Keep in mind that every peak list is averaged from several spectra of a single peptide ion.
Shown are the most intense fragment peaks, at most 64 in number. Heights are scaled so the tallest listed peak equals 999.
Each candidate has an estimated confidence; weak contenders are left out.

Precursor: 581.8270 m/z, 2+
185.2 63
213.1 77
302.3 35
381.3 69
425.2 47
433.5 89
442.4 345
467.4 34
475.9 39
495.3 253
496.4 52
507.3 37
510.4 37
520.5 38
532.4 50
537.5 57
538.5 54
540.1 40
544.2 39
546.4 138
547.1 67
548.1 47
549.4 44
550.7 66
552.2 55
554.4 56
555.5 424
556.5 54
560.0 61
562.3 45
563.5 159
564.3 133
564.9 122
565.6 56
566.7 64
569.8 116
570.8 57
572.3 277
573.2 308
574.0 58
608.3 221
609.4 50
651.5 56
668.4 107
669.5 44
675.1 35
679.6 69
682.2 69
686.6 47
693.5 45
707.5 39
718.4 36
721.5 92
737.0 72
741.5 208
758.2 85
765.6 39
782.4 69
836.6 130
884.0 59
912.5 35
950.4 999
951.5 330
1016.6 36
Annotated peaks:
mz,ion
381.3,y3
495.3,y4
608.3,y5
721.5,y6
836.6,y7
950.4,y8
213.1,b2
442.4,b4
555.5,b5
668.4,b6
782.4,b7
1016.6,b9
425.2,b4-17
651.5,b6-17
765.6,b7-17
912.5,b8-17
185.2,a2
573.2,precursor-18^2
496.4,y4 13C
556.5,b5 13C
609.4,y5 13C
669.5,b6 13C
951.5,y8 13C
Putative IDs:
#1 VINDLLNFSK 0.99
PTMs: none
Chemical formula: C53H87N13O16
Monoisotopic mass: 1161.6394 Da
Species: Schizosaccharomyces pombe

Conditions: Sample origin: Schizosaccharomyces pombe. The technique used to fragment the peptides was CID. Fragment masses are of low resolution, good to about 0.5 m/z.